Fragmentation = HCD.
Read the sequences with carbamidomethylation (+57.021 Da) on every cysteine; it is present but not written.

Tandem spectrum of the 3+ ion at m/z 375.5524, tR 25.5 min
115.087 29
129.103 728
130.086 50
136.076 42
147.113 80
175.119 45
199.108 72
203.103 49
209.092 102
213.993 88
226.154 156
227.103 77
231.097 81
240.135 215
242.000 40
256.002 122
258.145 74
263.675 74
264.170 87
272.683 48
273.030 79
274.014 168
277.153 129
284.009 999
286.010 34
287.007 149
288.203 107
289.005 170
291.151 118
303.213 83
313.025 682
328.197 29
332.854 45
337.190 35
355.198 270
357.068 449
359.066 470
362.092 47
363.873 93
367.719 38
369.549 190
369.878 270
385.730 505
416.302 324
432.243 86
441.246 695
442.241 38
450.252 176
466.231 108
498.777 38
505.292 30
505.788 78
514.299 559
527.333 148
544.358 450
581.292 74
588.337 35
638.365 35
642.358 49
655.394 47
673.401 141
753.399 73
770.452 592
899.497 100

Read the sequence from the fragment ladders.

For the precursor at m/z 375.5524 in charge state 3+, the neutral mass is 1123.635 Da.

y series from the C-terminal end, starting value H2O + H+ (19.018):
y1 147.113: +128.095 = K
y2 303.213: +156.100 = R
y3 416.302: +113.089 = L/I
y4 544.358: +128.056 = Q
y5 673.401: +129.043 = E
y6 770.452: +97.051 = P
y7 899.497: +129.045 = E
Whole peptide (MH+) minus the last y ion: 225.15 = possibly K + P (order not shown)

b series (read from the N-terminus; start 1.007, a proton):
b2 226.154: +225.147 = possibly K + P (order not shown)
b3 355.198: +129.044 = E
b5 581.292: +226.094 = possibly E + P (order not shown)

Reading, N- to C-terminus: [gap 225.147]EPEQLRK (unresolved stretches are given as masses). Mass does not tell L from I, so L stands for either.

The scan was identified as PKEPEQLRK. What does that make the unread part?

225.147 Da is PK, whose residues add up to 225.148.
Whole peptide: calculated 1123.635 Da, measured 1123.635.

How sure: firm
What each peak is: y1 at 147.11; y2 at 303.21; y3 at 416.30; y4 at 544.36; y4 2+ at 272.68; y5 at 673.40; y6 at 770.45; y6 2+ at 385.73; y7 at 899.50; y7 2+ at 450.25; y8 2+ at 514.30; b2 at 226.15; b3 at 355.20; b5 at 581.29; b5 2+ at 291.15; y1-H2O at 129.10; y1-NH3 at 130.09; y4-NH3 at 527.33; y4-NH3 2+ at 264.17; y5-H2O at 655.39; y5-H2O 2+ at 328.20; y7-H2O 2+ at 441.25; y8-H2O 2+ at 505.29; y8-NH3 2+ at 505.79; b3-H2O at 337.19; p-H2O 3+ at 369.55; p-NH3 3+ at 369.88; int(EP-CO) at 199.11; int(EP-H2O) at 209.09; int(EP) at 227.10; int(KE-H2O) at 240.14; int(KE) at 258.15